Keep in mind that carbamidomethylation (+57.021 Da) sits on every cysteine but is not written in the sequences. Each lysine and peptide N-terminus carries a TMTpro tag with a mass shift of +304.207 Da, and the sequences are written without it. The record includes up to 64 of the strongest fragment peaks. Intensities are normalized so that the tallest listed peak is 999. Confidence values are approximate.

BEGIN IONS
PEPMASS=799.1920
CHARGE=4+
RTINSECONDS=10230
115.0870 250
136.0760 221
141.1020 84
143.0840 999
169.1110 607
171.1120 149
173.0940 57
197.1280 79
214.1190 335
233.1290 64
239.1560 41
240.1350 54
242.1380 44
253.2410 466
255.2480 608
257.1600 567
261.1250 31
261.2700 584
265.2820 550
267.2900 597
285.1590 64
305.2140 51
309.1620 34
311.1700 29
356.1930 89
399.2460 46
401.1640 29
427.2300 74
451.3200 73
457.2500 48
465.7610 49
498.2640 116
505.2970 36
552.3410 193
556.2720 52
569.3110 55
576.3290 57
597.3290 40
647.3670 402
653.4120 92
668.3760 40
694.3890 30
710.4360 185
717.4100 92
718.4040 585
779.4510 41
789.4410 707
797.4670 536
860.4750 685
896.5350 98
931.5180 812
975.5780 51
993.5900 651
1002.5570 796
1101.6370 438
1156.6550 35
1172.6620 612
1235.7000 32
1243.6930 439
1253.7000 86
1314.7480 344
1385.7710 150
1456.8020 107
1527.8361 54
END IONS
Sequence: EAAAAAAAAVAAAAAAAAAAEPYPVSGTTK
Reliability: 99%
Runners-up: n/a
Modified residues: only the fixed ones
Calculated monoisotopic mass: 3192.7276 Da
Intensity explained: 58%
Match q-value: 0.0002
Protein match: RNA demethylase ALKBH5 (Alkbh5, A0A8C2LLG2)
Position in protein: 29-58
What each peak is:
451.3200: y1
653.4120: y3
710.4360: y4
797.4670: y5
896.5350: y6
993.5900: y7
1156.6550: y8
1253.7000: y9
505.2970: b2
576.3290: b3
647.3670: b4
718.4040: b5
789.4410: b6
860.4750: b7
931.5180: b8
1002.5570: b9
1101.6370: b10
1172.6620: b11
1243.6930: b12
1314.7480: b13
1385.7710: b14
1456.8020: b15
1527.8361: b16
779.4510: y5-H2O
975.5780: y7-H2O
1235.7000: y9-H2O
171.1120: int AV
197.1280: int PV
214.1190: int AAA
233.1290: int PY-CO
261.1250: int PY
136.0760: Y immonium
305.2140: tag ion

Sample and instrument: In terms of species, the sample is from Cricetulus griseus. Digestion was done with trypsin. Data were collected on timsTOF Pro.